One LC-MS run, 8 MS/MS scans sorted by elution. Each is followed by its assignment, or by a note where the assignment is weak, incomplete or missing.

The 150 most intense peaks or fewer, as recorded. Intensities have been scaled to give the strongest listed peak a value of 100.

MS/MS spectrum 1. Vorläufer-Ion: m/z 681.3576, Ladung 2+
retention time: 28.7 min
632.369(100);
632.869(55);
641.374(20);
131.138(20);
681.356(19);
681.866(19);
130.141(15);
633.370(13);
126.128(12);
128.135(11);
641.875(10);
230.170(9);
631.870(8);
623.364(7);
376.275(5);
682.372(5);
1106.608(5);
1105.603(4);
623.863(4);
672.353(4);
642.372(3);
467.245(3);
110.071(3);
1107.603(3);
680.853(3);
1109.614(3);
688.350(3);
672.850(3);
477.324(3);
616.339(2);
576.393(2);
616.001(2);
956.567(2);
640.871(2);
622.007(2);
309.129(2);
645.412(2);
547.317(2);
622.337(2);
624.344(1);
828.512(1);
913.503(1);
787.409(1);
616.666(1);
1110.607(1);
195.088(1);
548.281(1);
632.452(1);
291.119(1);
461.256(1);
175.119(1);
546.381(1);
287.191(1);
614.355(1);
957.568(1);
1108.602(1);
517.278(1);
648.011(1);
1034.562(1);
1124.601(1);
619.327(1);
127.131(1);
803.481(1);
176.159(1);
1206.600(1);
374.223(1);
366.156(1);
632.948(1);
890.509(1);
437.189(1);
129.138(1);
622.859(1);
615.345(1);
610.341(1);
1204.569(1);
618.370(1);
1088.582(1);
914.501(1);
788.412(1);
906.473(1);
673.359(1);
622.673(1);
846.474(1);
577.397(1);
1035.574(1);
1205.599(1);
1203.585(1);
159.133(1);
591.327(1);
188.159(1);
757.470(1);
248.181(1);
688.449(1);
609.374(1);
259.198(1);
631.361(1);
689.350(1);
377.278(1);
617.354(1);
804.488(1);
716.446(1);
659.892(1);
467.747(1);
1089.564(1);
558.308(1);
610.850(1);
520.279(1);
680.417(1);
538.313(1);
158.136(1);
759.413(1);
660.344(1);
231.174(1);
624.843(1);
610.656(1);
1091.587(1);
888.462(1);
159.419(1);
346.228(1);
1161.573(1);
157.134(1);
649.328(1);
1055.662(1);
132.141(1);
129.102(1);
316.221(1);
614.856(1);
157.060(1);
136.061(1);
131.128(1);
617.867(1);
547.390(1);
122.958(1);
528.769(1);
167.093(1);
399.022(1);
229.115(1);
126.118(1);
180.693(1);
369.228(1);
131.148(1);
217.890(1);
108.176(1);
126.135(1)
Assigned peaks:
ion	m/z
y1+ +K[+229.1629]	376.275
y2+ +T	477.324
y3+ +V	576.393
b1+ +[+229.1629]-G	287.191
b2+ +S	374.223
b3+ +S	461.256
b5+ +SA	619.327
y4-H3PO4+	645.412
y5-H3PO4+	716.446
y6-H3PO4+	803.481
y7-H3PO4+	890.509
b6-H3PO4+	688.350
b7-H3PO4+	787.409
b8-H3PO4+	888.462
a1+	259.198
a2+	346.228
a5+	591.327
p-H3PO4++	632.369
p-H2O++	672.353
p++	681.356
whole tag	230.170
tag reporter	126.118
tag reporter	126.128
tag reporter	126.135
tag reporter	127.131
tag reporter	128.135
tag reporter	129.138
tag reporter	130.141
tag reporter	131.138
tag reporter	131.148
tag reporter M+1	132.141
whole tag M+1	231.174
y1+ M+1	377.278
y3+ M+1	577.397
p-H3PO4++ M+1	632.869
p-H3PO4++ M+2	633.370
p-H2O++ M+1	672.850
b6-H3PO4+ M+1	689.350
b7-H3PO4+ M+1	788.412
y6-H3PO4+ M+1	804.488
Best candidate: [+229.1629]-GSSSAS[+79.9663]VTK[+229.1629]
Certainty: very likely
Stretches of unproven order: S4-A5

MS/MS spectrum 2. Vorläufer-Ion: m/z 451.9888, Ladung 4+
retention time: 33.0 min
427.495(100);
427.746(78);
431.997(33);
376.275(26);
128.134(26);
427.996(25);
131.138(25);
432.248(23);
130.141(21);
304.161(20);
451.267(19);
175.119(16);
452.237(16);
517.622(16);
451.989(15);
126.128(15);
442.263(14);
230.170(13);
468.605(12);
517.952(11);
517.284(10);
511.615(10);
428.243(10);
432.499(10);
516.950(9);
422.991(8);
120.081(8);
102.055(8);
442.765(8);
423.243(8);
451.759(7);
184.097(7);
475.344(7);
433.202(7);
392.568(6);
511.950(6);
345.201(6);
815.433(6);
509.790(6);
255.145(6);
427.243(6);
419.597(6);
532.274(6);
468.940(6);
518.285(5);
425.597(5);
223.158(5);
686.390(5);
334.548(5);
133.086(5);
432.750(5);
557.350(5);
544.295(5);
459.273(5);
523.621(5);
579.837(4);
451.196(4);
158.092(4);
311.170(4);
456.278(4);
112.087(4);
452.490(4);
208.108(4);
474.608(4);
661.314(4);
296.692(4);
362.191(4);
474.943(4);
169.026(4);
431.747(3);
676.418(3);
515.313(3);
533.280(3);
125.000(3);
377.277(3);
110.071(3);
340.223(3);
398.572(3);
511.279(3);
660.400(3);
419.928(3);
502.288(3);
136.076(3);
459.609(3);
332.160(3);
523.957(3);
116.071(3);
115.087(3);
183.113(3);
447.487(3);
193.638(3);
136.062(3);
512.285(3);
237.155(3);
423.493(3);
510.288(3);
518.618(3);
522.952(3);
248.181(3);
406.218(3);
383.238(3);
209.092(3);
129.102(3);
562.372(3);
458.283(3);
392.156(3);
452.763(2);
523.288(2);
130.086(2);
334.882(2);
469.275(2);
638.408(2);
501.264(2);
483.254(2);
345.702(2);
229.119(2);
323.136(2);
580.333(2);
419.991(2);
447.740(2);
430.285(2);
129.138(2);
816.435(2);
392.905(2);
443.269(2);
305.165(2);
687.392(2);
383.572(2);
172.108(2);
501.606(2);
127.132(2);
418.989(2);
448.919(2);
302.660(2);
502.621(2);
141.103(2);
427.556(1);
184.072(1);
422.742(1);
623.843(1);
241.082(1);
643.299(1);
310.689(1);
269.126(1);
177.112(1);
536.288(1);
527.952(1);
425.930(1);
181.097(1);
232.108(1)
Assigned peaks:
ion	m/z
y1+ +R	175.119
y2+ +E	304.161
y3+ +E	433.202
y4+ +V	532.274
y5+ +E	661.314
y6++ +K[+229.1629]	509.790
b1++ +[+229.1629]-R	193.638
b2++ +S	237.155
b3++ +F	310.689
b8+++	501.264
y1-NH3+	158.092
y5-H2O+	643.299
y7-H3PO4++	544.295
b2-NH3+	456.278
b4-H3PO4++	345.201
p-H3PO4++++	427.495
p-H2O++++	447.487
p++++	451.989
E immonium	102.055
R-NH3 immonium	112.087
F immonium	120.081
whole tag	230.170
tag reporter	126.128
tag reporter	127.132
tag reporter	128.134
tag reporter	129.138
tag reporter	130.141
tag reporter	131.138
y2+ M+1	305.165
b4-H3PO4++ M+1	345.702
p-H3PO4++++ M+1	427.746
p-H3PO4++++ M+2	427.996
p-H3PO4++++ M+3	428.243
p-H2O++++ M+1	447.740
p++++ M+1	452.237
p++++ M+2	452.490
y6++ M+1	510.288
y4+ M+1	533.280
Best candidate: [+229.1629]-RSFS[+79.9663]K[+229.1629]EVEER
Certainty: near certain
Stretches of unproven order: none

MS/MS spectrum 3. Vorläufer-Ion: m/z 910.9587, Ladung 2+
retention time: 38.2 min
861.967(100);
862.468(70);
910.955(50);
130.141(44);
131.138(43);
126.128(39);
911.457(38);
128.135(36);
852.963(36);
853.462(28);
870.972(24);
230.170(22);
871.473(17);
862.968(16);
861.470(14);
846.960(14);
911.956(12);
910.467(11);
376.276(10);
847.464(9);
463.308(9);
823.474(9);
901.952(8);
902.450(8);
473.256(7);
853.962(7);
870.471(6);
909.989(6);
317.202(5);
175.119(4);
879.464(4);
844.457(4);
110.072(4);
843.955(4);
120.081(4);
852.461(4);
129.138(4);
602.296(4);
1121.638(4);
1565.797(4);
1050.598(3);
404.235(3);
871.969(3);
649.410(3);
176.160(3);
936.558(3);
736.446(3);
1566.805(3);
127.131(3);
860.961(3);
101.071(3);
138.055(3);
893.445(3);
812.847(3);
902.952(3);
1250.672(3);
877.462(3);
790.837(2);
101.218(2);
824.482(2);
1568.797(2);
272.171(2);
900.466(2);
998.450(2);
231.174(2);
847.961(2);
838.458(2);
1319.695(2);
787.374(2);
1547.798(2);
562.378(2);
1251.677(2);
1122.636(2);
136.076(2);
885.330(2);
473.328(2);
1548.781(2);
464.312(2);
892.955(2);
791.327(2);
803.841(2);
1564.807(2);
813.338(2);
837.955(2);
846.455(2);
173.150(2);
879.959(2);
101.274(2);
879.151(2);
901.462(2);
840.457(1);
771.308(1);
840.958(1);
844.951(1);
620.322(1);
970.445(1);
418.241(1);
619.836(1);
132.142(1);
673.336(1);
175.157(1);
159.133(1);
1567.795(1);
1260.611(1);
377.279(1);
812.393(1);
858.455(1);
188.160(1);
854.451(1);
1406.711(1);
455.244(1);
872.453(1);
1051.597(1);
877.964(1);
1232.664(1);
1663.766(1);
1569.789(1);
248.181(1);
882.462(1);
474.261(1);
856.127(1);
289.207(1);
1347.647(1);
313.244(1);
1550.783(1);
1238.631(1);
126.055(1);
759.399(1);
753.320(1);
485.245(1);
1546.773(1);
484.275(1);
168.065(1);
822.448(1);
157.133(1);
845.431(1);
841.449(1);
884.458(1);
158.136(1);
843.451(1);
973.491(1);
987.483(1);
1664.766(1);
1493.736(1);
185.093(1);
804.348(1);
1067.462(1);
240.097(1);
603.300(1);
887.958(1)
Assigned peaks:
ion	m/z
y1+ +K[+229.1629]	376.276
y2+ +S	463.308
y3+ +V	562.378
y4+ +S	649.410
y5+ +S	736.446
y6+ +S	823.474
y7+ +I	936.558
y8+ +N	1050.598
y9+ +A	1121.638
y10+ +E	1250.672
b1+ +[+229.1629]-S	317.202
b2+ +S	404.235
b5+ +S[+79.9663]EA	771.308
b7+ +NI	998.450
y10-H2O+	1232.664
y11-H3PO4+	1319.695
b3-H3PO4+	473.256
b4-H3PO4+	602.296
b5-H3PO4+	673.336
b6-H3PO4+	787.374
b7-H3PO4+	900.466
b8-H2O+	1067.462
b12-H3PO4+	1347.647
a1+	289.207
a7+	970.445
p-H3PO4++	861.967
p-H2O++	901.952
p++	910.955
whole tag	230.170
tag reporter	126.128
tag reporter	127.131
tag reporter	128.135
tag reporter	129.138
tag reporter	130.141
tag reporter	131.138
tag reporter M+1	132.142
whole tag M+1	231.174
y1+ M+1	377.279
y2+ M+1	464.312
b3-H3PO4+ M+1	474.261
b4-H3PO4+ M+1	603.300
y6+ M+1	824.482
p-H3PO4++ M+1	862.468
p-H3PO4++ M+2	862.968
b7-H3PO4+ M+1	901.462
p-H2O++ M+1	902.450
p-H2O++ M+2	902.952
p++ M+1	911.457
p++ M+2	911.956
y8+ M+1	1051.597
y9+ M+1	1122.636
y10+ M+1	1251.677
Best candidate: [+229.1629]-SSS[+79.9663]EANISSSVSK[+229.1629]
Certainty: near certain
Stretches of unproven order: none

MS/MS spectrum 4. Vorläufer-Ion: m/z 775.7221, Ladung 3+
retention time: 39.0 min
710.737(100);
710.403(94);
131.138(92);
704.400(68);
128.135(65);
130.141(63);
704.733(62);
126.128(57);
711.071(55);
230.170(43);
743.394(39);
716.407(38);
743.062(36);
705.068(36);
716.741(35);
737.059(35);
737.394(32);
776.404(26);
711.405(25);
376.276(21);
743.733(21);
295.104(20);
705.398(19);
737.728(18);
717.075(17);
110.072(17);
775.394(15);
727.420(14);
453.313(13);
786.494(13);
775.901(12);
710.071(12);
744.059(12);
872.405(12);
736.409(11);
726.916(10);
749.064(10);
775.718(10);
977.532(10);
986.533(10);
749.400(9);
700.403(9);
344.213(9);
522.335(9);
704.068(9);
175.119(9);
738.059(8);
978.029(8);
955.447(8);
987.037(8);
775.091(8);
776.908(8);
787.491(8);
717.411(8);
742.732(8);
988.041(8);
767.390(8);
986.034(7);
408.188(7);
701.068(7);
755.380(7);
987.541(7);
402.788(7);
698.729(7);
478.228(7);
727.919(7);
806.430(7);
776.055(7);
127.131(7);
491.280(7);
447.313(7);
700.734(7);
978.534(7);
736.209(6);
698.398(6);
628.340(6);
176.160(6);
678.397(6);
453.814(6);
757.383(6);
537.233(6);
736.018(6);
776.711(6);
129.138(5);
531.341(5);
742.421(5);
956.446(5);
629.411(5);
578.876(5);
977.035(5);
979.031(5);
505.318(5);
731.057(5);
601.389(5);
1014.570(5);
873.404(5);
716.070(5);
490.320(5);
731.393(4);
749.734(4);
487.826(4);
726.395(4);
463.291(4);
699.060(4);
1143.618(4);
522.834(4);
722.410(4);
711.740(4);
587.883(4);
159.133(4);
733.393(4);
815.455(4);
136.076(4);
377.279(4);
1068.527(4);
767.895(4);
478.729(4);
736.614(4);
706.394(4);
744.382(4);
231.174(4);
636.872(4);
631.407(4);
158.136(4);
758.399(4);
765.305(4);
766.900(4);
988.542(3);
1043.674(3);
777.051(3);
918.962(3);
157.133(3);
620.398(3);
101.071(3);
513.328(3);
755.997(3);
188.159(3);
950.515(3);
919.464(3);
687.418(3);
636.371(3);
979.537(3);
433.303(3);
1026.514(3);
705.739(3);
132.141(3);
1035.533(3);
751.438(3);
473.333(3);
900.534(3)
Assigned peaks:
ion	m/z
y1+ +K[+229.1629]	376.276
y2+ +A	447.313
y3++ +K[+229.1629]	402.788
y4++ +T	453.313
y7++ +LSS[+79.9663]	636.872
b1+ +[+229.1629]-N	344.213
b2+ +F	491.280
b3+ +H	628.340
b4+ +E	757.383
b5+ +D	872.405
y5-H3PO4++	487.826
y6-H3PO4++	531.341
y7-H3PO4++	587.883
b6-H3PO4+	955.447
b6-H3PO4++	478.228
b7-H3PO4+	1068.527
a2+	463.291
p-H3PO4+++	743.062
p+++	775.718
H immonium	110.072
whole tag	230.170
tag reporter	126.128
tag reporter	127.131
tag reporter	128.135
tag reporter	129.138
tag reporter	130.141
tag reporter	131.138
tag reporter M+1	132.141
whole tag M+1	231.174
y1+ M+1	377.279
y4++ M+1	453.814
b6-H3PO4++ M+1	478.729
p-H3PO4+++ M+1	743.394
p-H3PO4+++ M+2	743.733
p+++ M+1	776.055
b5+ M+1	873.404
b6-H3PO4+ M+1	956.446
Best candidate: [+229.1629]-NFHEDT[+79.9663]LSS[+79.9663]TK[+229.1629]AK[+229.1629]
Certainty: very likely
Close rivals: [+229.1629]-NFHEDT[+79.9663]LS[+79.9663]STK[+229.1629]AK[+229.1629] [long shot]
These differ only in where the modification sits.
Stretches of unproven order: L7-S9

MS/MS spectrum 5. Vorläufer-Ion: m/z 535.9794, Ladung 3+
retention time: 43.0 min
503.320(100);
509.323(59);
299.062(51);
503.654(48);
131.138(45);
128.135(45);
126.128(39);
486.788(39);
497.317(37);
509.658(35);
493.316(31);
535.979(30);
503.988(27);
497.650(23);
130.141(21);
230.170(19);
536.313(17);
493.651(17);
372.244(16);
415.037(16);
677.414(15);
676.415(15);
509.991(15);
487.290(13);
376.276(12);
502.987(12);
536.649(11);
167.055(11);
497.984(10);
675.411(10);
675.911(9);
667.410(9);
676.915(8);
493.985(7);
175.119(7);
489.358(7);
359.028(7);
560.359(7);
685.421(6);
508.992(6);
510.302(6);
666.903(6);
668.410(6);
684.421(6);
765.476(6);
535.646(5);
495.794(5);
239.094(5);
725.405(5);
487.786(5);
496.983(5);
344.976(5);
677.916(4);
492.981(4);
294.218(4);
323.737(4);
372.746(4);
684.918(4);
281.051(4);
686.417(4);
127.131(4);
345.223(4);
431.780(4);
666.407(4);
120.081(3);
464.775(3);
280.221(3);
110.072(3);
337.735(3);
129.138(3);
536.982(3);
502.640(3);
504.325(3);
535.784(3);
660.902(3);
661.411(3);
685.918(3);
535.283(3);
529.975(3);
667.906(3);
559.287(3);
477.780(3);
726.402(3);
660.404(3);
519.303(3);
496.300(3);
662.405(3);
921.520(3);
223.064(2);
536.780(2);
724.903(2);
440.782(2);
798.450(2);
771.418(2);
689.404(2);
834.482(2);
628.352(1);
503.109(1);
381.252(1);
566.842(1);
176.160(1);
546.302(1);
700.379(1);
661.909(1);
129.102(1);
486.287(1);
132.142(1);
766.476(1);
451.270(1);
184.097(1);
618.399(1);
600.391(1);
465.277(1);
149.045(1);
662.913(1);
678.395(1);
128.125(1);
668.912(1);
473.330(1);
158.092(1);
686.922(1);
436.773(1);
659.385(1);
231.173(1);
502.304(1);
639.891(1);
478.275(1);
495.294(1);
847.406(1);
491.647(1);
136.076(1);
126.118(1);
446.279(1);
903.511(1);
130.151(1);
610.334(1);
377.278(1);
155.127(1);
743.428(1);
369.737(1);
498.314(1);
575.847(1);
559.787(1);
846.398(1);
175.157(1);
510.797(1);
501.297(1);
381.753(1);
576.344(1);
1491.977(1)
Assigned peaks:
ion	m/z
y1+ +K[+229.1629]	376.276
y2+ +I	489.358
y3+ +E	618.399
y4+ +F	765.476
b1++ +[+229.1629]-K[+229.1629]	294.218
b2++ +S	337.735
b5++ +S[+79.9663]FE	559.287
y3-H2O+	600.391
y5-H3PO4+	834.482
y6-H3PO4+	921.520
b3-H3PO4++	372.244
b5-H3PO4++	510.302
b6-H3PO4++	566.842
p-H3PO4+++	503.320
p-H2O+++	529.975
p+++	535.979
F immonium	120.081
whole tag	230.170
tag reporter	126.118
tag reporter	126.128
tag reporter	127.131
tag reporter	128.125
tag reporter	128.135
tag reporter	129.138
tag reporter	130.141
tag reporter	131.138
tag reporter M+1	132.142
whole tag M+1	231.173
b3-H3PO4++ M+1	372.746
y1+ M+1	377.278
p-H3PO4+++ M+1	503.654
p-H3PO4+++ M+2	503.988
p-H3PO4+++ M+3	504.325
p+++ M+1	536.313
p+++ M+2	536.649
p+++ M+3	536.982
b5++ M+1	559.787
y4+ M+1	766.476
Best candidate: [+229.1629]-K[+229.1629]SS[+79.9663]FEIK[+229.1629]
Certainty: very likely
Stretches of unproven order: none

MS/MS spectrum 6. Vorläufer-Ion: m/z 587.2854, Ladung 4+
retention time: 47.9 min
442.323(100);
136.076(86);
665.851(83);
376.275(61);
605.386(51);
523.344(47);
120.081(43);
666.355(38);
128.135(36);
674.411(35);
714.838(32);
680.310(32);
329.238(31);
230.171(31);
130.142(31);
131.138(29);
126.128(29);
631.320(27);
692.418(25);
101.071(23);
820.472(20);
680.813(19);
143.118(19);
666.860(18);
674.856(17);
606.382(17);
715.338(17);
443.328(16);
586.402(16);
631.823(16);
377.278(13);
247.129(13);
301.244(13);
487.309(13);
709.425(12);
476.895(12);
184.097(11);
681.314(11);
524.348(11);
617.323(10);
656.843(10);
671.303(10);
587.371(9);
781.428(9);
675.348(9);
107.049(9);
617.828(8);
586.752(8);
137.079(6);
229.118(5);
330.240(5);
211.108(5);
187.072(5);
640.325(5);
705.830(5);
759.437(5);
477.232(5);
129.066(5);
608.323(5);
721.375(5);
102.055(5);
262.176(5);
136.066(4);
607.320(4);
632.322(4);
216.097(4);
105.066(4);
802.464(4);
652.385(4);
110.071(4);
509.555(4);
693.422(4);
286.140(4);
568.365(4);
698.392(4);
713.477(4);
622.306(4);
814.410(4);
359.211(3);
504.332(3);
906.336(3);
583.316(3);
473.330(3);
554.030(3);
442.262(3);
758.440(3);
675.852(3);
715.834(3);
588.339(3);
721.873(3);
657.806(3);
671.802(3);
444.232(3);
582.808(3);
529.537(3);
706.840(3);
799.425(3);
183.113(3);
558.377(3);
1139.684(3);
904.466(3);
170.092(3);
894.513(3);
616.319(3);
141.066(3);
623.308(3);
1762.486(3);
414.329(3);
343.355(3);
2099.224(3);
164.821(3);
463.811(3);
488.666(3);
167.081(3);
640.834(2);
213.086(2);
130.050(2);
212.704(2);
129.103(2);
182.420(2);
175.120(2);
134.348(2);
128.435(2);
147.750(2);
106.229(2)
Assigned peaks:
ion	m/z
y1+ +K[+229.1629]	376.275
y2+ +F	523.344
y2++	262.176
y3+ +E	652.385
y10+++	509.555
b1+ +[+229.1629]-V	329.238
b2+ +I	442.323
b3+ +Y	605.386
b4+ +S	692.418
b5+ +Q	820.472
y8-H3PO4++	582.808
y10-H3PO4++	714.838
b4-H2O+	674.411
b5-H2O+	802.464
a1+	301.244
a2+	414.329
int(EG)	187.072
int(SQ)	216.097
Q immonium	101.071
E immonium	102.055
F immonium	120.081
Y immonium	136.076
whole tag	230.171
tag reporter	126.128
tag reporter	128.135
tag reporter	130.142
tag reporter	131.138
Y immonium M+1	137.079
b1+ M+1	330.240
y1+ M+1	377.278
b2+ M+1	443.328
y2+ M+1	524.348
b4+ M+1	693.422
y10-H3PO4++ M+1	715.338
y10-H3PO4++ M+2	715.834
Best candidate: [+229.1629]-VIYSQPS[+79.9663]TRS[+79.9663]EGEFK[+229.1629]
Certainty: likely
Close rivals: [+229.1629]-VIYSQPS[+79.9663]T[+79.9663]RSEGEFK[+229.1629] [long shot]; [+229.1629]-VIYSQPST[+79.9663]RS[+79.9663]EGEFK[+229.1629] [long shot]
These differ only in where the modification sits.

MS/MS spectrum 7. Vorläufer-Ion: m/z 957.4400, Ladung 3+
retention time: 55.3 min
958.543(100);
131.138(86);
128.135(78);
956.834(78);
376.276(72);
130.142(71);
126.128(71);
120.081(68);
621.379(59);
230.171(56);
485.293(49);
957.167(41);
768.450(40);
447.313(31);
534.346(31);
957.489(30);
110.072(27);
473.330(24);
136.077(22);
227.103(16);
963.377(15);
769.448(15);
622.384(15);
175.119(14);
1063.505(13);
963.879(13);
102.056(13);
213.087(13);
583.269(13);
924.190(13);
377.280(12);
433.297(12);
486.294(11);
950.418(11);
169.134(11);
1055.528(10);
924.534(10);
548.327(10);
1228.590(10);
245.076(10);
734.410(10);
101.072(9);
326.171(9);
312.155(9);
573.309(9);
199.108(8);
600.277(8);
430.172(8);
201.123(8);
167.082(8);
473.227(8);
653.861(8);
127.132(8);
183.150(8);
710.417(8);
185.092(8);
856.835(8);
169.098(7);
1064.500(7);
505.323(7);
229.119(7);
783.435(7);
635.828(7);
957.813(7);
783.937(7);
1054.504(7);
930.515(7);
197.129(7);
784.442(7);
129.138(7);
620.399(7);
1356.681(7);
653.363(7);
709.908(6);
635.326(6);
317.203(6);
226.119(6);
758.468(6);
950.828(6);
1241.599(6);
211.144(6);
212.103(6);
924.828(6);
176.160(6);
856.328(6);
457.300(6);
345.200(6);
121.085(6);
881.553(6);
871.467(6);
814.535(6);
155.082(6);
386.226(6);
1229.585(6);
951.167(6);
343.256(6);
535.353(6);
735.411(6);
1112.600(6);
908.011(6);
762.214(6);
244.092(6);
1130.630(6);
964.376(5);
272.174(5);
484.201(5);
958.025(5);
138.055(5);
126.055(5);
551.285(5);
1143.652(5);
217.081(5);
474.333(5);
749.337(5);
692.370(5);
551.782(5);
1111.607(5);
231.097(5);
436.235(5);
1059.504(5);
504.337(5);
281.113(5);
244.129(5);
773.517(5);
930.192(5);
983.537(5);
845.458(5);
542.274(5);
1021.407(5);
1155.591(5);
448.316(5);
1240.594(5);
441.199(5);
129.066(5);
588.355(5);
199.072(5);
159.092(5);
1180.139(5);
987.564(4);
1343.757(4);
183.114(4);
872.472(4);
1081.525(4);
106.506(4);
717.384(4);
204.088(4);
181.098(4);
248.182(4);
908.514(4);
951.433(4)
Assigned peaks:
ion	m/z
y1+ +K[+229.1629]	376.276
y2+ +A	447.313
y3+ +S	534.346
y4+ +S	621.379
y5+ +F	768.450
b1+ +[+229.1629]-S	317.203
b2+ +S[+79.9663]	484.201
b3+ +V	583.269
b9+	1081.525
b10+ +F	1228.590
b2-H3PO4+	386.226
b3-H3PO4+	485.293
b5-H2O+	749.337
b8-H2O+	950.418
b9-H3PO4+	983.537
b9-H2O+	1063.505
p-H2O+++	951.433
E immonium	102.056
F immonium	120.081
whole tag	230.171
tag reporter	126.128
tag reporter	127.132
tag reporter	128.135
tag reporter	129.138
tag reporter	130.142
tag reporter	131.138
F immonium M+1	121.085
y1+ M+1	377.280
y2+ M+1	448.316
b3-H3PO4+ M+1	486.294
y3+ M+1	535.353
y4+ M+1	622.384
y5+ M+1	769.448
b9-H2O+ M+1	1064.500
b10+ M+1	1229.585
Best candidate: [+229.1629]-SS[+79.9663]VPSGGSLFGDDEDDDLFSSAK[+229.1629]
Certainty: very likely
Stretches of unproven order: P4-L9, G11-L18

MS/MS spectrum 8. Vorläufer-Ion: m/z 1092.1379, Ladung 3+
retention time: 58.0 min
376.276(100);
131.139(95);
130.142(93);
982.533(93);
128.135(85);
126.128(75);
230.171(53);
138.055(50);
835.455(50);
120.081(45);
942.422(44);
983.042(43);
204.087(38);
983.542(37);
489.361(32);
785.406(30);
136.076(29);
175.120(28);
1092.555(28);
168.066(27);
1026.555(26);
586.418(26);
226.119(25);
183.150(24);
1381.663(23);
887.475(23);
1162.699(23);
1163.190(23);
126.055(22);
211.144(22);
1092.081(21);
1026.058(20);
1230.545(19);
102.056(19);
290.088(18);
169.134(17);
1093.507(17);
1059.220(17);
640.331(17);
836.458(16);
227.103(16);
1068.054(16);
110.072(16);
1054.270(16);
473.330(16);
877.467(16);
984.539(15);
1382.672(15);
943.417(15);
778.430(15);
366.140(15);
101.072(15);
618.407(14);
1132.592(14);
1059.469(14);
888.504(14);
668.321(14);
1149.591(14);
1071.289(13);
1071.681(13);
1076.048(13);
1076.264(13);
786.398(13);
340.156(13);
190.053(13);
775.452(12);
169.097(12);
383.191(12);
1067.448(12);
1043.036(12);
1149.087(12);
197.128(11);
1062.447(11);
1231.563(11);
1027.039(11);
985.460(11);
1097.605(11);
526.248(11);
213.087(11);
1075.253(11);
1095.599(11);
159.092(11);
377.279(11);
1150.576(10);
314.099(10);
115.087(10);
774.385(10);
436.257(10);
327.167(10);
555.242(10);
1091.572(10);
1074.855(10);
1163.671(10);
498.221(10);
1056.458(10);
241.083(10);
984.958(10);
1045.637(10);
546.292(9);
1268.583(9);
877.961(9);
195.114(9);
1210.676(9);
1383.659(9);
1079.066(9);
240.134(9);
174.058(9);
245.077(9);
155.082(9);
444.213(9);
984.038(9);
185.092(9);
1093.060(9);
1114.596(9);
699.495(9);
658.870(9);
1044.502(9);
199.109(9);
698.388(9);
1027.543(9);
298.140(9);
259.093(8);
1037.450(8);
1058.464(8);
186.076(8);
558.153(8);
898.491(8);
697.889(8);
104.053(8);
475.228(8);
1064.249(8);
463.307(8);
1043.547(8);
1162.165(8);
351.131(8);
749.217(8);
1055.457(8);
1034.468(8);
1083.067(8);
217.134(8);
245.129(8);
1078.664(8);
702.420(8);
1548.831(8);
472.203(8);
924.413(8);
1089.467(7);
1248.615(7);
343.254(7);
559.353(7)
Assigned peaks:
ion	m/z
y1+ +K[+229.1629]	376.276
y2+ +L	489.361
y3+ +E	618.407
y4+ +C[+57.0215]	778.430
y5+ +G	835.455
y6+ +F	982.533
y7+ +L	1095.599
y12++	877.467
y15++ +SPL	1026.058
y17++ +DM	1149.087
b1+ +[+42.0106]-M	174.058
y16-NH3++	1083.067
b6-H3PO4+	749.217
b8-H2O+	1075.253
p-H3PO4+++	1059.469
Q immonium	101.072
E immonium	102.056
M immonium	104.053
F immonium	120.081
Y immonium	136.076
whole tag	230.171
tag reporter	126.128
tag reporter	128.135
tag reporter	130.142
tag reporter	131.139
y1+ M+1	377.279
y5+ M+1	836.458
y12++ M+1	877.961
y6+ M+1	983.542
y6+ M+2	984.539
y15++ M+1	1026.555
b8-H2O+ M+1	1076.264
y17++ M+1	1149.591
Best candidate: [+42.0106]-MEDS[+79.9663]M[+15.9949]DMDMSPLRPQNYLFGC[+57.0215]ELK[+229.1629]
Certainty: long shot
Close rivals: [+42.0106]-M[+15.9949]EDS[+79.9663]MDMDMSPLRPQNYLFGC[+57.0215]ELK[+229.1629] [long shot]; [+42.0106]-MEDS[+79.9663]MDM[+15.9949]DMSPLRPQNYLFGC[+57.0215]ELK[+229.1629] [long shot]
These differ only in where the modification sits.

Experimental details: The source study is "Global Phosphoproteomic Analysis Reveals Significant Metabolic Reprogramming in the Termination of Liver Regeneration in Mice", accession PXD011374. The analysed material came from Mus musculus. The study maps protein phosphorylation in mouse liver at day 5 after partial hepatectomy, the termination phase of liver regeneration. It compares this with control liver. Samples were TMT-labelled and pooled, fractionated by high-pH reverse-phase chromatography, and phosphopeptides were enriched before LC-MS/MS. Recorded for this sample: material: liver; extract: phosphopeptides (IMAC enrichment). Peptides were produced with trypsin as the protease. Which instrument and fragmentation? Q Exactive Plus and HCD.